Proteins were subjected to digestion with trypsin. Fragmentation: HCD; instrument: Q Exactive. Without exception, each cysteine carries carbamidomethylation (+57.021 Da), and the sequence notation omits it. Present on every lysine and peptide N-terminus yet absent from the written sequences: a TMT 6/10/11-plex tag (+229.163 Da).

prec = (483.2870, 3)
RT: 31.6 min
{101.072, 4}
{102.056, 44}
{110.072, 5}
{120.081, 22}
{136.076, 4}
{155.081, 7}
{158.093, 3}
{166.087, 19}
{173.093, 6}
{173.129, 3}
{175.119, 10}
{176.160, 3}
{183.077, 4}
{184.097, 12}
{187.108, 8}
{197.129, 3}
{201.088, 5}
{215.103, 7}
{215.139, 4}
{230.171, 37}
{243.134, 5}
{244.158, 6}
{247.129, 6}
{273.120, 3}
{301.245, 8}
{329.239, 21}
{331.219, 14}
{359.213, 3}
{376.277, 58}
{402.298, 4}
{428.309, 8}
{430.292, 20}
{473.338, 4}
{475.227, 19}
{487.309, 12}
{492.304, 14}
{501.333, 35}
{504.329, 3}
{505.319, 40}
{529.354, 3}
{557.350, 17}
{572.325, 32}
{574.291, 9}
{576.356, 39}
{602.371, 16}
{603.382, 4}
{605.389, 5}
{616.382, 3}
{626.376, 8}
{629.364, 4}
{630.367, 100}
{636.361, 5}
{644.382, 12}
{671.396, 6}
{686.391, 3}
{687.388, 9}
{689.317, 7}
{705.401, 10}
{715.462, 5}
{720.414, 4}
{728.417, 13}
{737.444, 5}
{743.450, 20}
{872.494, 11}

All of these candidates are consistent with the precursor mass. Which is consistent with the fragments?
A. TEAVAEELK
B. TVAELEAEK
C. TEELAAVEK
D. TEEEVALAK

Answer: B

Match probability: 0.99
Ion assignments:
  102.056 imm(E)
  173.093 AE-CO internal
  183.077 AE-H2O internal
  201.088 AE internal
  215.139 EL-CO internal
  230.171 intact tag
  243.134 EL internal
  244.158 y2-H2O++
  331.219 b1
  376.277 y1
  487.309 y2-H2O
  505.319 y2
  576.356 y3
  602.371 a4
  630.367 b4
  687.388 y4-H2O
  705.401 y4
  743.450 b5
  872.494 b6